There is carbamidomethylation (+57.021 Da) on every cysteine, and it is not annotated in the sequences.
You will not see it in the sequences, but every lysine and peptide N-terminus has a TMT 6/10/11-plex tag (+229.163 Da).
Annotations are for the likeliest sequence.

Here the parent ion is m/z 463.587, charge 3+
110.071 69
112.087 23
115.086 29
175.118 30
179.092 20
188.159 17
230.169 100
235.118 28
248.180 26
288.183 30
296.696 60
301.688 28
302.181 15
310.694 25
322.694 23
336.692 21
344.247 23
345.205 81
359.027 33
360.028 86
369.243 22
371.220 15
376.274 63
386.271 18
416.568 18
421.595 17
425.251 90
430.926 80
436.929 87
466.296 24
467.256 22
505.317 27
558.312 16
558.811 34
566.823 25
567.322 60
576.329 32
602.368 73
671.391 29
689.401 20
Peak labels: 230.169 [whole tag] | 345.205 [b4-H3PO4 2+] | 430.926 [parent-H3PO4 3+] | 602.368 [y3] | 110.071 [imm H] | 376.274 [y1] | 671.391 [y4-H3PO4] | 301.688 [y3 2+] | 505.317 [y2] | 310.694 [b3 2+] | 466.296 [b2-NH3] | 112.087 [imm R-NH3] | 689.401 [b4-H3PO4] | 386.271 [b1] | 302.181 [b3-NH3 2+]
Plausible peptides:
1. RPHS(+79.97)PEK (99%)
Monoisotopic mass: 1387.7379 Da
Explained intensity: 44%
Source protein: Nuclear cap-binding protein subunit 3 (NCBP3, Q53F19)
Position in protein: 497-503
Neutral mass: 1387.739 Da

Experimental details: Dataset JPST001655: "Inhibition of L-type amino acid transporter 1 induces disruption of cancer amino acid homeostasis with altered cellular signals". Species of origin: Homo sapiens. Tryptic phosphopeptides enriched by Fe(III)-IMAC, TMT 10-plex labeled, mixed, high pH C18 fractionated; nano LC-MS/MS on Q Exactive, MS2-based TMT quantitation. Experimental condition: material: biliary tract cancer cells; strain: KKU-213; time: 30 min; extract: Fe(III)-IMAC phosphopeptide enrichment. enzyme=trypsin. Acquisition was done on Q Exactive.